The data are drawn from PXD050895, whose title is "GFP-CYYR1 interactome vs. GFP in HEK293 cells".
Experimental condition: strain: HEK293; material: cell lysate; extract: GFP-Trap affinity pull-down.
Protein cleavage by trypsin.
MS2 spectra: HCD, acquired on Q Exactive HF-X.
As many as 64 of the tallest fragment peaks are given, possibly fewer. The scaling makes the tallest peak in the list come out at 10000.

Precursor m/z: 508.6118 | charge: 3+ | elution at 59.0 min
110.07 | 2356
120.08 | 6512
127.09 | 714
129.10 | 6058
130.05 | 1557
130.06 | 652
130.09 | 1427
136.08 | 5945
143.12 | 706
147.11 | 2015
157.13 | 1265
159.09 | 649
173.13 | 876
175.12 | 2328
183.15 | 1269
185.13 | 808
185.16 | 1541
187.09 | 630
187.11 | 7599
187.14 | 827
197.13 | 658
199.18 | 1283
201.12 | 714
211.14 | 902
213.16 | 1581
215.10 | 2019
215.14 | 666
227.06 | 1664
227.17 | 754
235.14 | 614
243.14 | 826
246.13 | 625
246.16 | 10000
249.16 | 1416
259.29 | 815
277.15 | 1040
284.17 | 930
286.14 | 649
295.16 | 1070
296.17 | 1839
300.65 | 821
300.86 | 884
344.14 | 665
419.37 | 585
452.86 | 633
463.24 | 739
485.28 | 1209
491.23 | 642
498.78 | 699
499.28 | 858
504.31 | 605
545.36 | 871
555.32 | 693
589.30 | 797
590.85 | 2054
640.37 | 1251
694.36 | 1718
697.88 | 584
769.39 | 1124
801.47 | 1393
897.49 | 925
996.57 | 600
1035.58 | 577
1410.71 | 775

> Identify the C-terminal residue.
Lysine, K.

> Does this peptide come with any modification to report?
Yes, it carries acetylation on the N-terminus.

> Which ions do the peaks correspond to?
110.07 H immonium | 129.10 y1-H2O | 130.05 b1 | 130.09 y1-NH3 | 147.11 y1 | 159.09 W immonium | 227.06 b2-H2O | 284.17 y2 | 344.14 b3 | 498.78 y8^2 | 499.28 y8^2+i | 555.32 y9^2 | 590.85 y10^2 | 640.37 y11^2 | 769.39 y6 | 897.49 y7 | 996.57 y8

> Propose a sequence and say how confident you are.
(ac)-SDVAIVKEGWLHK, secure, 99%